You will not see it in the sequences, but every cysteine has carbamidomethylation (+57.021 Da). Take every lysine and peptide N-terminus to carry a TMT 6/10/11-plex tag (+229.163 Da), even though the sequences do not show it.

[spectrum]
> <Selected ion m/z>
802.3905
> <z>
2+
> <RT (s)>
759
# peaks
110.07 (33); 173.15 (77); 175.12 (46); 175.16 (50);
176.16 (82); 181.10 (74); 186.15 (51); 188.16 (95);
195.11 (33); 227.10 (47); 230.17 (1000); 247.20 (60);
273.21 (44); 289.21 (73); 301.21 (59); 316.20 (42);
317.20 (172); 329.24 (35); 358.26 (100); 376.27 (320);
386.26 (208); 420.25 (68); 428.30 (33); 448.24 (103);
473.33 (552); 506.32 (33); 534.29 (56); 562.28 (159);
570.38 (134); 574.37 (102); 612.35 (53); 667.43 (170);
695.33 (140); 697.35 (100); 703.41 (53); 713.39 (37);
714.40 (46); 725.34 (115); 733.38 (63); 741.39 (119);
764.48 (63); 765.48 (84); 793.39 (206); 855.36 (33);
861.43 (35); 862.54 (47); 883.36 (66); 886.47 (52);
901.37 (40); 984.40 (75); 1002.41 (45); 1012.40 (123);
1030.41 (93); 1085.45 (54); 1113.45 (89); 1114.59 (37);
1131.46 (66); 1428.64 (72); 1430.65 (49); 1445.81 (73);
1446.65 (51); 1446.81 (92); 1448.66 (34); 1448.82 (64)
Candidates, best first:
* SM(ox)NYCETPK, probability 99%
Mods: oxidation on M2 | Molecular formula: C62[13C]8H112N14[15N]2O22S2 | Mass error: -7.7 ppm | Share of listed intensity explained: 48%
Assigned peaks: 230.17 -> intact tag, 473.33 -> y2, 376.27 -> y1, 793.39 -> precursor-H2O^2, 317.20 -> b1, 1012.40 -> b6-H2O, 574.37 -> y3, 358.26 -> y1-H2O, 1030.41 -> b6, 1113.45 -> b7-H2O, 289.21 -> a1, 1131.46 -> b7, 883.36 -> b5-H2O, 703.41 -> y4, 1002.41 -> a6, 901.37 -> b5

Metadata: The proteins had been digested by trypsin. Note that fragmentation was by HCD.